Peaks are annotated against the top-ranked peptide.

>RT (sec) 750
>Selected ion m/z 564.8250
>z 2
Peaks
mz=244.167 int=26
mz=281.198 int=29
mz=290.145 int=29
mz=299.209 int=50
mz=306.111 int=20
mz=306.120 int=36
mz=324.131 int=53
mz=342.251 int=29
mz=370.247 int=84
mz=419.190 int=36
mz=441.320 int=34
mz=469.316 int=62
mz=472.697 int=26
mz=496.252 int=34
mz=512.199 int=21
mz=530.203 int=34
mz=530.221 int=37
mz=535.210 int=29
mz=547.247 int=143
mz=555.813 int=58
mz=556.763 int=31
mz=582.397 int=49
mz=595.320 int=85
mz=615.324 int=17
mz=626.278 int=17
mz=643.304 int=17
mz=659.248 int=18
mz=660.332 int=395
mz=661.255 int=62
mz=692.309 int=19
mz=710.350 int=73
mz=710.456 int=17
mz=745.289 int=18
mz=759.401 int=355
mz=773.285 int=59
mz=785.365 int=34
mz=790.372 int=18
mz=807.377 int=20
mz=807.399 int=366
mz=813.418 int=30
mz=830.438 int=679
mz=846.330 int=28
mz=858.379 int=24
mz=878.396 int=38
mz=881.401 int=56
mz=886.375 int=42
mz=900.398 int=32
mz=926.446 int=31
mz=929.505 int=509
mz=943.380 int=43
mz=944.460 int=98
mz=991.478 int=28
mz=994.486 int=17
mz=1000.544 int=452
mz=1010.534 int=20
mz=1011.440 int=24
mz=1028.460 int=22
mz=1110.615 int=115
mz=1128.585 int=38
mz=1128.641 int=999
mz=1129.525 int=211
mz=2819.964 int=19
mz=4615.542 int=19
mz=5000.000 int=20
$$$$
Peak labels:
b3-H2O	281.198
y2	290.145
b3	299.209
a4	342.251
b4	370.247
y3	419.190
a5	441.320
b5	469.316
y4-NH3	530.221
y4	547.247
precursor-H2O 2+	555.813
b6	582.397
y5-NH3	643.304
y5	660.332
b7	710.456
y6	759.401
y7-NH3	813.418
y7	830.438
y8	929.505
y9	1000.544
precursor	1128.641
Match: KAVAVLQEDR (prob. 0.99)
Elemental formula: C48H85N15O16 | Monoisotopic mass: 1127.6299 Da | Mass error: +4.9 ppm | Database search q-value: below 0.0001 | Measured neutral mass: 1127.635 Da | Residues whose order the peaks leave open: D9-R10
Probably mixed in: ADHPDVGTYR, charge 2, m/z 565.77; its peaks: b3 324.131, y4 496.252, y5 595.320, y6 710.350, y7 807.399, y8 944.460

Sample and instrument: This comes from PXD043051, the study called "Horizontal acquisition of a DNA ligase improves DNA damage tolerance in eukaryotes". The sample under study is from Adineta vaga. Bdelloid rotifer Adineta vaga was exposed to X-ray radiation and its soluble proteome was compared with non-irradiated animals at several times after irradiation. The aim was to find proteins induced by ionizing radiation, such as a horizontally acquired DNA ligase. Sample conditions: material: whole animal soluble protein extract. Cleavage enzyme: trypsin. Spectrometer: timsTOF Pro.